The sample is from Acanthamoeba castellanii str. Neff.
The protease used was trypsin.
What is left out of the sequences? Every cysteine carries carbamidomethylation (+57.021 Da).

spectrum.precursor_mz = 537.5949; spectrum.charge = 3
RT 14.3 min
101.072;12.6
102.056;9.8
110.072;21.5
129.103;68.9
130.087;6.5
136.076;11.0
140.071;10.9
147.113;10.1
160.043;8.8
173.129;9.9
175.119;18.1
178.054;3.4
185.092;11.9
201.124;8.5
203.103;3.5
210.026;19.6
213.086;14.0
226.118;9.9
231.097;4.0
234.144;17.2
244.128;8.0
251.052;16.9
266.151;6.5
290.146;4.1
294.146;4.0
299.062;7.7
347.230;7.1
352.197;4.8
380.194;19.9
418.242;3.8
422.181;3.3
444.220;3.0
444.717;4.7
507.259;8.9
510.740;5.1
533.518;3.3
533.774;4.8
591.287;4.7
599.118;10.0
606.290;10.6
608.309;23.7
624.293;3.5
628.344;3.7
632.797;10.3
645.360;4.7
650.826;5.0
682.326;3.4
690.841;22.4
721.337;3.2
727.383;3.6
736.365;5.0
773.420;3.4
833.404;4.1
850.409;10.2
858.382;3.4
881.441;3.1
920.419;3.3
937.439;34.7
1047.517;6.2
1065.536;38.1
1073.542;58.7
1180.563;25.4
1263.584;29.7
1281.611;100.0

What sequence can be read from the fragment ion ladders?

Precursor m/z = 537.5949, charge = 3+, neutral mass = 1609.763 Da.

Here is the y series, read from the C-terminus and starting from water plus a proton (19.018):
y1 147.113: +128.095 = K
y2 234.144: +87.031 = S
y3 347.230: +113.086 = L/I
y4 507.259: +160.029 = C(+57.02)
y5 608.309: +101.050 = T
y6 736.365: +128.056 = Q
y7 850.409: +114.044 = N
y8 937.439: +87.030 = S
y9 1065.536: +128.097 = K
y10 1180.563: +115.027 = D
y11 1281.611: +101.048 = T
From: last y ion; to: whole peptide (MH+); difference: 329.16 = a gap of unknown composition

The steps fix [gap 329.16]TDKSNQTCLSK, where a mass stands for residues that they leave open. Mass does not tell L from I, so L stands for either.

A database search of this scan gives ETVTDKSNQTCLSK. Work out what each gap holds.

Gap 329.16 -> ETV (329.159)
The peptide's calculated mass is 1609.762 Da.

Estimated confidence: near certain
Fragment annotation:
imm. Q 101.072
a1 102.056
y1-H2O 129.103
y1-NH3 130.087
y1 147.113
int TV-CO 173.129
int TV 201.124
a2 203.103
b2-H2O 213.086
b2 231.097
y2 234.144
int DK 244.128
y3 347.230
y4 507.259
y5-NH3 591.287
y5 608.309
y11-NH3++ 632.797
y12-NH3++ 682.326
y12++ 690.841
y6 736.365
y7 850.409
b8-NH3 858.382
y8-NH3 920.419
y8 937.439
y9-H2O 1047.517
y9 1065.536
y10 1180.563
y11 1281.611